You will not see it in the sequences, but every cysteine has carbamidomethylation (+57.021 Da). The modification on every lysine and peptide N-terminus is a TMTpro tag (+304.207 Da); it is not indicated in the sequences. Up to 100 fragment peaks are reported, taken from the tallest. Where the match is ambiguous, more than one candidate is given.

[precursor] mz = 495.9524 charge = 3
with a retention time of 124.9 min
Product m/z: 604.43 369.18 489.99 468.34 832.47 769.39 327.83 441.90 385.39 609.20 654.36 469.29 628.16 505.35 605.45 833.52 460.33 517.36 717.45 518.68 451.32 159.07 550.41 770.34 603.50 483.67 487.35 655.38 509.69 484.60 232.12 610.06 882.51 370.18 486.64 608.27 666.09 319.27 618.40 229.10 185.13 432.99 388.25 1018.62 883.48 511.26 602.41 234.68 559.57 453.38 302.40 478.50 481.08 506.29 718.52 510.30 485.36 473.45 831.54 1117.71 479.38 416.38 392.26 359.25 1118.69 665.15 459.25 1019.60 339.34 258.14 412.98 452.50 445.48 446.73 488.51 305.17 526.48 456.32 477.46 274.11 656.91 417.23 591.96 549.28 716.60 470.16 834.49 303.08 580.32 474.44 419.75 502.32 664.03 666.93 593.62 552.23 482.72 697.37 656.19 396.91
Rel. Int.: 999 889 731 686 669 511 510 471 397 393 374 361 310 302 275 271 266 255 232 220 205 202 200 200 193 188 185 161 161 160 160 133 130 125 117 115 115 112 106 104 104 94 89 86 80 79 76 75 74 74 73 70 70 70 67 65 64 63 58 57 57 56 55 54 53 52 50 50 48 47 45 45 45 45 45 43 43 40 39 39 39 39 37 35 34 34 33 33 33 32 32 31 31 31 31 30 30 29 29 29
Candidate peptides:
1. SLVLDWVHGR (confident)
Mods: only the fixed ones
Formula: C62[13C]7H109N17[15N]2O17
Error: -4.7 ppm
Neutral mass: 1484.835 Da
Order not shown by the fragments: G9-R10
Annotation:
159.07	imm. W
185.13	y3++
232.12	y2
234.68	y4++
327.83	y5++
369.18	y3
370.18	y3 M+1
385.39	y6++
392.26	b1
441.90	y7++
451.32	y4-NH3
452.50	y4-NH3 M+1
468.34	y4
487.35	b2-H2O
488.51	b2-H2O M+1
489.99	precursor-H2O+++
505.35	b2
506.29	b2 M+1
509.69	b6++
550.41	b7-H2O++
604.43	b3
605.45	b3 M+1
628.16	b8++
654.36	y5
655.38	y5 M+1
717.45	b4
718.52	b4 M+1
769.39	y6
770.34	y6 M+1
832.47	b5
833.52	b5 M+1
882.51	y7
883.48	y7 M+1
1018.62	b6
1019.60	b6 M+1
1117.71	b7

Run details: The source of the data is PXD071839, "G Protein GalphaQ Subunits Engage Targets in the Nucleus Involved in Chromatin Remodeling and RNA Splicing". Taxon: Homo sapiens. The proteins underwent trypsin digestion. The fragmentation method was CID, and the measurements were made on Orbitrap Fusion. Fragment m/z values are accurate only to about 0.5.